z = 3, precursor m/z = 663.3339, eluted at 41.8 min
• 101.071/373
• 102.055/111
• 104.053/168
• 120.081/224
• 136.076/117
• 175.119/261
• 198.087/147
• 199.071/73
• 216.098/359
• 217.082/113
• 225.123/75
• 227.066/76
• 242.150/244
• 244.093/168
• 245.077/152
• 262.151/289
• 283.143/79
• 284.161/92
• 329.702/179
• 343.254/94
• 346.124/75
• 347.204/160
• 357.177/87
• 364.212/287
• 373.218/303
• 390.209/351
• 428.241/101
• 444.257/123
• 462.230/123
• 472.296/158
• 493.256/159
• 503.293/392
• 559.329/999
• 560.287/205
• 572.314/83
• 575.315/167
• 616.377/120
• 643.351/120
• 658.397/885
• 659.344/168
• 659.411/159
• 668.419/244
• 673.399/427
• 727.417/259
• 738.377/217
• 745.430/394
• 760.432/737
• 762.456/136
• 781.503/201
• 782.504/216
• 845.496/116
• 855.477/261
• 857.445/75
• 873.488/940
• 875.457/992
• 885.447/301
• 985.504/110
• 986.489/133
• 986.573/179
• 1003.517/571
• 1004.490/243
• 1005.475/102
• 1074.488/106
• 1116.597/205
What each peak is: y1 at 175.119, y3 at 347.204, y4 at 462.230, y5 at 575.315, y6 at 738.377, y7 at 885.447, b3 at 560.287, immonium Q at 101.071, immonium E at 102.055, immonium F at 120.081, immonium Y at 136.076
Likeliest peptide: [+229.1629]-DSQVTDEVFYLDATR, probability 0.90
Modified residues: a TMT 6/10/11-plex tag on the N-terminus
Chemical formula: C84[13C]4H135N20[15N]O31
Precursor error: +3.1 ppm
Bonds covered: 7 of 14
Precursor neutral mass: 1986.980 Da
Residues whose order the peaks leave open: D1-Q3, V4-V8, A13-T14
Further peaks fit a co-eluting peptide: [+229.1629]-LSEVSQLQDSGLLQSR [z=3] - y2 at 262.151, y3 at 390.209, y4 at 503.293, b3 at 559.329, y5 at 616.377, b4 at 658.397, y6 at 673.399, b5 at 745.430, y7 at 760.432, b6 at 873.488, y8 at 875.457, b7 at 986.573, y9 at 1003.517, y10 at 1116.597

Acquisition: The origin of the sample is Oceanidesulfovibrio marinus. Recorded for this sample: run type: fraction series; strain: CS1; material: cells. Digestion of the proteins employed trypsin. Instrument: Q Exactive Plus (fragmentation by HCD).